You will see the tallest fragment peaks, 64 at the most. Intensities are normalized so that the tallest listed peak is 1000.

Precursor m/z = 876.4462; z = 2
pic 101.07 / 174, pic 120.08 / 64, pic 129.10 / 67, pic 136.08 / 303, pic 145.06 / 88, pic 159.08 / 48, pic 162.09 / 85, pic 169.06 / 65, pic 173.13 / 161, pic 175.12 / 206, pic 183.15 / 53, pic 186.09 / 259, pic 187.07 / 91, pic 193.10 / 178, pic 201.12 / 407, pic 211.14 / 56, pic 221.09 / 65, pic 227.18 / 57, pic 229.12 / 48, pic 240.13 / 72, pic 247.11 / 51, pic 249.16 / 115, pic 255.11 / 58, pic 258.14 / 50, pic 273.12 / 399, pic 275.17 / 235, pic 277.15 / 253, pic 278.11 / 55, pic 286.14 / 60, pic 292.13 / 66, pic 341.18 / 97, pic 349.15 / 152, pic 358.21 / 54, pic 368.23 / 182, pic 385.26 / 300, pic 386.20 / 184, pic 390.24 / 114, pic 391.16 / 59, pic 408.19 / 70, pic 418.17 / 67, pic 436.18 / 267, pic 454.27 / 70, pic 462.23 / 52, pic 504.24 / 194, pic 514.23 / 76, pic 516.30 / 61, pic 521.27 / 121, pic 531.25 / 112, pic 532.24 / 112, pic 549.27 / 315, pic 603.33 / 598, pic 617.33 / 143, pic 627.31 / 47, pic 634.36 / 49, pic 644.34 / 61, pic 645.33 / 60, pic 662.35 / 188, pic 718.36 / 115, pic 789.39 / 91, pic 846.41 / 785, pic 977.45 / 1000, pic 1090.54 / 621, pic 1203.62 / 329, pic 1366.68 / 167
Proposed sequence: ISGQYLIMGADSMPIR - 0.99
Modified residues: none; Elemental formula: C76H126N20O23S2; Precursor error: +1.8 ppm; Share of listed intensity explained: 83%; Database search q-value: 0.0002; Protein's organism: Salmo salar; Precursor neutral mass: 1750.878 Da
Ion assignments: 977.45 = y9+ | 846.41 = y8+ | 1090.54 = y10+ | 603.33 = y5+ | 201.12 = b2+ | 273.12 = internal-SGQ | 1203.62 = y11+ | 549.27 = b5+ | 136.08 = immonium Y | 385.26 = y3+ | 436.18 = internal-SGQY | 186.09 = internal-GQ | 277.15 = internal-YL | 175.12 = y1+ | 662.35 = b6+ | 386.20 = b4+ | 368.23 = y3-NH3+ | 101.07 = immonium Q | 1366.68 = y12+ | 173.13 = a2+ | 349.15 = internal-GQY | 521.27 = a5+ | 718.36 = y6+ | 249.16 = internal-YL-CO | 390.24 = internal-YLI | 531.25 = b5-H2O+ | 532.24 = b5-NH3+ | 187.07 = internal-AD | 789.39 = y7+ | 145.06 = internal-SG | 240.13 = b3-H2O+ | 292.13 = internal-QY | 516.30 = y4+ | 644.34 = b6-H2O+ | 255.11 = internal-SGQ-H2O | 227.18 = internal-LI | 211.14 = internal-PI | 358.21 = a4+ | 183.15 = internal-PI-CO | 462.23 = internal-GQYL | 258.14 = b3+ | 634.36 = a6+ | 159.08 = internal-AD-CO

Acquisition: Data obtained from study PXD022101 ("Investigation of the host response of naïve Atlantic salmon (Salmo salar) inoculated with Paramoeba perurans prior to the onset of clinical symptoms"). Sampled organism(s): Salmo salar. Sample details: material: blood serum. The digesting enzyme was trypsin. Fragmentation: HCD; instrument: Q Exactive.